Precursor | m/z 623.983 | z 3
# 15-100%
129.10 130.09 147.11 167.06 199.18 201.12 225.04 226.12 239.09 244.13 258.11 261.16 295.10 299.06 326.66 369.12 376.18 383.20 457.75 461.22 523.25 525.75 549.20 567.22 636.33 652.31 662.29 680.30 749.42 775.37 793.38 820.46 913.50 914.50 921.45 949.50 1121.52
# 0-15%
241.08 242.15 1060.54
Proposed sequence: EGDHQLIQEALIFDNK
Probability: 99%
Also possible: -
PTMs: none
Formula: C82H128N22O28
Intensity explained: 66%
Measured neutral mass: 1868.927 Da
Peak annotations:
y1-H2O+: 129.10
y1-NH3+: 130.09
y1+: 147.11
int. QL: 242.15
y2-NH3+: 244.13
int. QE: 258.11
y2+: 261.16
y3+: 376.18
b8++: 461.22
y4+: 523.25
b9++: 525.75
b5-H2O+: 549.20
b5+: 567.22
y5+: 636.33
a6+: 652.31
b6-H2O+: 662.29
b6+: 680.30
y6+: 749.42
b7-H2O+: 775.37
b7+: 793.38
y7+: 820.46
b8+: 921.45
y8+: 949.50
y9-NH3+: 1060.54
b10+: 1121.52

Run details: organism=Homo sapiens. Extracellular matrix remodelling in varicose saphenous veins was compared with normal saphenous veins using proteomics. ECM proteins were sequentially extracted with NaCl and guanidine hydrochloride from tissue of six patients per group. These are HCD spectra.